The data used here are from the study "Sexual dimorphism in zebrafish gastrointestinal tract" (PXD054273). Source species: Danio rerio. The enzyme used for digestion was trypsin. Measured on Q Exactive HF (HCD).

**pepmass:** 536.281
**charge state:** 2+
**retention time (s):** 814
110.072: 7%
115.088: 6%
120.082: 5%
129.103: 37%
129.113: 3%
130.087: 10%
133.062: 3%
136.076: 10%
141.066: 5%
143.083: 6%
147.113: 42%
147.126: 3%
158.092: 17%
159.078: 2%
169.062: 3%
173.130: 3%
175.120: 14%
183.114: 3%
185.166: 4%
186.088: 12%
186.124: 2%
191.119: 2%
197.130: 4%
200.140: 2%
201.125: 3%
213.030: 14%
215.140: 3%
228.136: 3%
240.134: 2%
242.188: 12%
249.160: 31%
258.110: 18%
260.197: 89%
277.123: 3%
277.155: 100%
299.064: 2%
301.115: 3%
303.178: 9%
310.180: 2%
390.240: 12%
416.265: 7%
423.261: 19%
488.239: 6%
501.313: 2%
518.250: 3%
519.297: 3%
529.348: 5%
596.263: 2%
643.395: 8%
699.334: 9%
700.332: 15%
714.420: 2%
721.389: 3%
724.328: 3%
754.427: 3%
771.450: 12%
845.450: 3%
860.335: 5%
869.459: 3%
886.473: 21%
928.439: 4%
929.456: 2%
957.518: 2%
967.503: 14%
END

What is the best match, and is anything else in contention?
NADQNLIQR (prob. 99%)

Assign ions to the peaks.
{"129.113": "imm(R)", "158.092": "a2", "169.062": "b2-NH3", "175.120": "y1", "186.088": "b2", "301.115": "b3", "303.178": "y2", "416.265": "y3", "529.348": "y4", "643.395": "y5", "754.427": "y6-NH3", "771.450": "y6", "869.459": "y7-NH3", "886.473": "y7", "957.518": "y8"}

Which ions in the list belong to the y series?
y1, y2, y3, y4, y5, y6, y7 and y8.

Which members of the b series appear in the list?
b2 and b3.